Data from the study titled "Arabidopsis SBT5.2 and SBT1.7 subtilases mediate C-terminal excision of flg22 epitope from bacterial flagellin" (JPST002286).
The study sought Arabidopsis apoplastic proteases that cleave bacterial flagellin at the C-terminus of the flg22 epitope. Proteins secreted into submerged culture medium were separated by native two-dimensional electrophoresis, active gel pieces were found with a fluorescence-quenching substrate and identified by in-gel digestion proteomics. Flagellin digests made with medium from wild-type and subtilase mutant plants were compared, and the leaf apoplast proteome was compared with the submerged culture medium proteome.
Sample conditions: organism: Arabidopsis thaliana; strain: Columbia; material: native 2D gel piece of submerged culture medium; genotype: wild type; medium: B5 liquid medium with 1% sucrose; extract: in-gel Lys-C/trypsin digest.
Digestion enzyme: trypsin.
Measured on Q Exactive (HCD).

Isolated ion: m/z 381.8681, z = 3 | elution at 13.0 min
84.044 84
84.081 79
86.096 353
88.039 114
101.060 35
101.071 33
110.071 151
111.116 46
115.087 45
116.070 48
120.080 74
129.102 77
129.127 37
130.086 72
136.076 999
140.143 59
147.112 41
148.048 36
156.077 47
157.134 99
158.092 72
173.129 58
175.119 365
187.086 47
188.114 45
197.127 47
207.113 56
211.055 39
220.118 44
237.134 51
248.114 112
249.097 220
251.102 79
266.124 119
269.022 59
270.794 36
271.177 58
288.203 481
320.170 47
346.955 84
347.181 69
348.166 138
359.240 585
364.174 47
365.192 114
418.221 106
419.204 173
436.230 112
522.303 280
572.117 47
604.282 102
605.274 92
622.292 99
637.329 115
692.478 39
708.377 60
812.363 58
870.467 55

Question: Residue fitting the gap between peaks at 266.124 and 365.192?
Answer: The residue mass of valine (V) is 99.068, which matches the gap of 99.068.

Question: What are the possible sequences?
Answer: QHVAADYALR
Conf.: high, 99%

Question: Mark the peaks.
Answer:
136.076: imm(Y)
359.240: y3
288.203: y2
175.119: y1
86.096: imm(L/I)
522.303: y4
249.097: b2-NH3
419.204: b4-NH3
110.071: imm(H)
348.166: b3-NH3
266.124: b2
637.329: y5
88.039: imm(D)
365.192: b3
248.114: b2-H2O
436.230: b4
418.221: b4-H2O
604.282: b6-H2O
622.292: b6
84.044: imm(Q-NH3)
158.092: y1-NH3
347.181: b3-H2O
271.177: y2-NH3
237.134: internal-HV
101.071: a1

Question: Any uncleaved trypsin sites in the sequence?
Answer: None present.

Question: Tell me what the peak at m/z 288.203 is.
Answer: m/z 288.203, ion y2, the last 2 residues (LR), charge 1+.